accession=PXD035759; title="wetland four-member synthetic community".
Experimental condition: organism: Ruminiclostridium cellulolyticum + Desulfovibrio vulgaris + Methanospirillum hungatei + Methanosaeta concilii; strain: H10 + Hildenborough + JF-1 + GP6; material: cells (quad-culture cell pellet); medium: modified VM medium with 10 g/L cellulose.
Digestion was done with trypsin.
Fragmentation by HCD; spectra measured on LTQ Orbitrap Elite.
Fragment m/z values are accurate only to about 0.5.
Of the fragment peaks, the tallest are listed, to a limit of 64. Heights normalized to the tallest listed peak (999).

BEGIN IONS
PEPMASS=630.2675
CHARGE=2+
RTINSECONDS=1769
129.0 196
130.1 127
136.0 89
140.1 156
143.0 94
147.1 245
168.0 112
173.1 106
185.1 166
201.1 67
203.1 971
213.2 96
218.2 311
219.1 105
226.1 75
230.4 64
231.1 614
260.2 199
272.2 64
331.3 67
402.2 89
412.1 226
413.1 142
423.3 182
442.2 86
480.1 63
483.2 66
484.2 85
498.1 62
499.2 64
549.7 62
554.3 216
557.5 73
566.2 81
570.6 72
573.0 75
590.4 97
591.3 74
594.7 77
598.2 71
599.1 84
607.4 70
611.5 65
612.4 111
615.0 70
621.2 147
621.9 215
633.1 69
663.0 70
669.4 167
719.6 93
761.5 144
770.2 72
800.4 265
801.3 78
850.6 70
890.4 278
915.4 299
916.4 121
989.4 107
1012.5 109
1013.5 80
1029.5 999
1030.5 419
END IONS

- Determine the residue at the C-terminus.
  That is lysine (K).

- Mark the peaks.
  147.1 -> y_1 +K, 260.2 -> y_2 +L, 423.3 -> y_3 +Y, 554.3 -> y_4 +M, 669.4 -> y_5 +D, 800.4 -> y_6 +M, 915.4 -> y_7 +D, 1029.5 -> y_8 +N, 231.1 -> b_2 +TE, 591.3 -> b_5 +NDM, 129.0 -> y_1-H2O, 213.2 -> b_2-H2O, 442.2 -> b_4-H2O, 203.1 -> a_2, 621.2 -> precursor-H2O++, 136.0 -> Y immonium, 801.3 -> y_6 isotope, 916.4 -> y_7 isotope, 1030.5 -> y_8 isotope

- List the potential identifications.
  TENDMDMYLK - near certain

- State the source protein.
  Uncharacterized protein (Ccel_0254, B8I561, Ruminiclostridium cellulolyticum), residues 311 to 320.

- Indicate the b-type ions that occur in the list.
  b2 and b5.